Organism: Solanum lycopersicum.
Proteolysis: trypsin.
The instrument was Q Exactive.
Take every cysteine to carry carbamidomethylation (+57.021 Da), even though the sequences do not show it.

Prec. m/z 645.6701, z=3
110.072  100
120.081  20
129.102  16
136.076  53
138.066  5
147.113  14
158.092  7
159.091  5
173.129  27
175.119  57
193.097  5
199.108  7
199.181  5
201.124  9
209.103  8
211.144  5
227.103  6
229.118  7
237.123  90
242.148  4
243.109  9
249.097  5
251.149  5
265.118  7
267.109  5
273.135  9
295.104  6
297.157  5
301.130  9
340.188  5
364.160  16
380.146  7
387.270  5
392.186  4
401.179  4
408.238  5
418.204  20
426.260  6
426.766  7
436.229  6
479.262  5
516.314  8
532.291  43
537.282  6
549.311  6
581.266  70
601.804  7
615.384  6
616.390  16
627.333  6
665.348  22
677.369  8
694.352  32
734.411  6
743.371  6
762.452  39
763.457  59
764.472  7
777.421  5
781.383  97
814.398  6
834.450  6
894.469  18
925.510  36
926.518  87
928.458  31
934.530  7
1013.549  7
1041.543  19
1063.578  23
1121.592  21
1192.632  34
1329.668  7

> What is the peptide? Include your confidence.
TYDLIHAGGLISLYQDR (firm)

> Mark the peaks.
imm(H) 110.072
y6 781.383
a2 237.123
y4 581.266
y1 175.119
imm(Y) 136.076
y11 1192.632
y5 694.352
b9 928.458
int IS-CO 173.129
y12^2 665.348
y10 1121.592
y3 418.204
b10 1041.543
y7 894.469
int IS 201.124
int HA 209.103
int DL 229.118
b3 380.146
b2 265.118
y1-NH3 158.092
b6 743.371
int DLIH 479.262
int IH 251.149
y3-NH3 401.179

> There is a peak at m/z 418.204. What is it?
m/z 418.204 = y3; the last 3 residues (QDR), charge 1+.